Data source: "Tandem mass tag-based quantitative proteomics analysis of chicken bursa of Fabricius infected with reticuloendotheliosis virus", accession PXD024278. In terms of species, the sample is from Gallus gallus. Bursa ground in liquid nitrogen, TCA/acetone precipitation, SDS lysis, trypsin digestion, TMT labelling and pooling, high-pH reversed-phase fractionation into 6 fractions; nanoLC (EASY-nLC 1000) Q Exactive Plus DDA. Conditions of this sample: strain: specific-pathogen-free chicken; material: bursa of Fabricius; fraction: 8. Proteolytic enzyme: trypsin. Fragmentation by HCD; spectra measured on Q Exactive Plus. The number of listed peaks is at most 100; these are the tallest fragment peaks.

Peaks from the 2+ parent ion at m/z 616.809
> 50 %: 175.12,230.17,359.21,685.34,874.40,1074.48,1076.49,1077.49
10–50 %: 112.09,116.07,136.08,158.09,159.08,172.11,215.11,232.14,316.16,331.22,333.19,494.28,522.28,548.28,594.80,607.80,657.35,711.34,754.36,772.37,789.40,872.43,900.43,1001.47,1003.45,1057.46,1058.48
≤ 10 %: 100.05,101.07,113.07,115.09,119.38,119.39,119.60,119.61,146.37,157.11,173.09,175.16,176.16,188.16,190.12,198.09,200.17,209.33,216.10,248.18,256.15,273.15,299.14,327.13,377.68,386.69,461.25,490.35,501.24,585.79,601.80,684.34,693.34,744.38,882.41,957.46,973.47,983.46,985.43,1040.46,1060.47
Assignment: [TMT6plex]-EYYSQTGR
Reliability: confident, 99%
Elemental formula: C51[13C]4H82N13[15N]O18 | Explained intensity: 59% | Backbone bonds with an ion: 7 of 7 | Precursor neutral mass: 1231.603 Da
Fragment assignments: imm(Q) 101.07, imm(R-NH3) 112.09, imm(Y) 136.08, y1-H2O 157.11, y1-NH3 158.09, internal TG 159.08, y1 175.12, internal SQ-H2O 198.09, y2-NH3 215.11, internal SQ 216.10, cleaved tag 230.17, y2 232.14, internal YY-CO 299.14, y3-NH3 316.16, internal YY 327.13, a1 331.22, y3 333.19, b1 359.21, y4 461.25, a2 494.28, b2 522.28, y5 548.28, prec-H2O^2 607.80, a3 657.35, b3 685.34, y6-H2O 693.34, y6 711.34, b4-H2O 754.36, b4 772.37, a5 872.43, y7 874.40, b5 900.43, b6-H2O 983.46, b6 1001.47